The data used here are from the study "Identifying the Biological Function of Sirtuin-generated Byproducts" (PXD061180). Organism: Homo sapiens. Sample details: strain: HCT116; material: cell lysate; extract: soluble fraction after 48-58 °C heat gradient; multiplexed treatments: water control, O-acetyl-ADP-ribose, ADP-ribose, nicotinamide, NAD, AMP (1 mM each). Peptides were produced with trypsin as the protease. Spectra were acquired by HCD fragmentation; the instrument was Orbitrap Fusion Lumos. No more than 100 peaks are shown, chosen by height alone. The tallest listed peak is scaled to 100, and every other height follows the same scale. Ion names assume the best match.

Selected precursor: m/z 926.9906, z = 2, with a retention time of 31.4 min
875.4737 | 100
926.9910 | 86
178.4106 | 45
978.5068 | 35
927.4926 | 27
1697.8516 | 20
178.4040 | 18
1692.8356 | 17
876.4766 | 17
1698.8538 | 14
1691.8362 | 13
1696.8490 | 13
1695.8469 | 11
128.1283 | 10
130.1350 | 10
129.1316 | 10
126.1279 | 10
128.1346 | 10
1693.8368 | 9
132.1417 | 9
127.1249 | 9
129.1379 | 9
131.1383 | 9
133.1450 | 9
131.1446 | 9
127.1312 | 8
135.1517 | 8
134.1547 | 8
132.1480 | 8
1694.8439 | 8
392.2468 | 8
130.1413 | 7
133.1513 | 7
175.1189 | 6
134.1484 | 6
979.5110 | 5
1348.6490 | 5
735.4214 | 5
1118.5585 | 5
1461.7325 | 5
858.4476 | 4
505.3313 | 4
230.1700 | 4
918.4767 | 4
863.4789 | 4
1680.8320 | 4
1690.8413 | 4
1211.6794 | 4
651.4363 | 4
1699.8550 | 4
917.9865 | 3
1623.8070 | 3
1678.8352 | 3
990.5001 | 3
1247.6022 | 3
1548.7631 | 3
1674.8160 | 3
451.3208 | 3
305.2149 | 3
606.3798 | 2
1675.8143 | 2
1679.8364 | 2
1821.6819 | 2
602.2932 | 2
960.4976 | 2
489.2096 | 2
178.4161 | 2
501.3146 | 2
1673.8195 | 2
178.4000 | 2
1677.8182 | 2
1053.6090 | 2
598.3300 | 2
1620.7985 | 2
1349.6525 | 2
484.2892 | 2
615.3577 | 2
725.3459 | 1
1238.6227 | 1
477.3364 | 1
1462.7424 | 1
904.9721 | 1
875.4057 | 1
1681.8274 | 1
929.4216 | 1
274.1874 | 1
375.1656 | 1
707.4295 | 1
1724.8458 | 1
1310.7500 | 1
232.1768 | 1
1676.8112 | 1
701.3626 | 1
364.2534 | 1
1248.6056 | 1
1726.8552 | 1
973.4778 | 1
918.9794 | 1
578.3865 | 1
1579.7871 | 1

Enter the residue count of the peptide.
Peptide length = 13 residues.

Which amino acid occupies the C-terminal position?
Arginine (R)

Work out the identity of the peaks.
y(7) = 875.4737, p++ = 926.9910, b(6) = 978.5068, p++ M+1 = 927.4926, y(7) M+1 = 876.4766, reporter = 128.1283, reporter = 130.1350, reporter = 129.1316, reporter = 126.1279, reporter = 128.1346, reporter = 132.1417, reporter = 127.1249, reporter = 129.1379, reporter = 131.1383, reporter = 133.1450, reporter = 131.1446, reporter = 127.1312, reporter = 135.1517, reporter = 134.1547, reporter = 132.1480, b(1) = 392.2468, reporter = 130.1413, reporter = 133.1513, y(1) = 175.1189, reporter = 134.1484, b(6) M+1 = 979.5110, y(11) = 1348.6490, b(4) = 735.4214, y(9) = 1118.5585, y(12) = 1461.7325, y(7)-NH3 = 858.4476, b(2) = 505.3313, p-NH3++ = 918.4767, b(5) = 863.4789, p-H2O++ = 917.9865, y(8) = 990.5001, y(10) = 1247.6022, tag ion = 305.2149, b(3) = 606.3798, internal PYNNI = 602.2932, b(6)-H2O = 960.4976, internal PYNN = 489.2096, y(4) = 501.3146, y(5)-NH3 = 598.3300, y(11) M+1 = 1349.6525, y(4)-NH3 = 484.2892, y(5) = 615.3577, b(8) = 1238.6227, a(2) = 477.3364, y(12) M+1 = 1462.7424, y(2) = 274.1874, internal PYN = 375.1656, a(4) = 707.4295, internal PYNNIV = 701.3626, a(1) = 364.2534, y(10) M+1 = 1248.6056, y(8)-NH3 = 973.4778, p-NH3++ M+1 = 918.9794, a(3) = 578.3865, b(11) = 1579.7871

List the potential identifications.
1) [TMTpro]-SLTEQDPYNNIVR | 99%

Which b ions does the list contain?
b1, b2, b3, b4, b5, b6, b8 and b11.

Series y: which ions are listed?
y1, y2, y4, y5, y7, y8, y9, y10, y11 and y12.

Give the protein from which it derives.
Methylmalonyl-CoA mutase, mitochondrial (MMUT, P22033), residues 357 to 369.